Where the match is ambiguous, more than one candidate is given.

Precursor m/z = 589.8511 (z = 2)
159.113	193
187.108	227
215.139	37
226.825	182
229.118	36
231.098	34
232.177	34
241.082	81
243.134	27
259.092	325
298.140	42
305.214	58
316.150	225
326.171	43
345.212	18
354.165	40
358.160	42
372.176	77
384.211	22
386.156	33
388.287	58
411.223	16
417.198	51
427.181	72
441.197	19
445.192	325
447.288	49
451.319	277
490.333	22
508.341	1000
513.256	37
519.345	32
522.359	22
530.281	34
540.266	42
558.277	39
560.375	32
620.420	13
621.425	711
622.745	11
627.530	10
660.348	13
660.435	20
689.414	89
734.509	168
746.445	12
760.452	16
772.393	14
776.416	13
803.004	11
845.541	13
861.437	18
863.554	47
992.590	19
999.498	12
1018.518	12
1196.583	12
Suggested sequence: SVEEILGK[+304.2071] 99%
Monoisotopic mass: 1177.6879 Da
Intensity explained: 83%
Backbone bonds with an ion: 6 of 7
Order not fixed by the main ion series: S1-V2
Fragment matches:
| m/z | ion |
|---|---|
| 159.11 | a2 |
| 187.11 | b2 |
| 215.14 | internal-EI-CO |
| 229.12 | internal-VE |
| 231.10 | internal-EE-CO |
| 241.08 | internal-EE-H2O |
| 243.13 | internal-EI |
| 259.09 | internal-EE |
| 298.14 | b3-H2O |
| 305.21 | tag ion |
| 316.15 | b3 |
| 354.17 | internal-EEI-H2O |
| 358.16 | internal-VEE |
| 372.18 | internal-EEI |
| 417.20 | a4 |
| 427.18 | b4-H2O |
| 445.19 | b4 |
| 451.32 | y1 |
| 490.33 | y2-H2O |
| 508.34 | y2 |
| 530.28 | a5 |
| 540.27 | b5-H2O |
| 558.28 | b5 |
| 621.43 | y3 |
| 734.51 | y4 |
| 845.54 | y5-H2O |
| 863.55 | y5 |
| 992.59 | y6 |

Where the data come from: Proteolysis: trypsin. MS used: Orbitrap Fusion Lumos.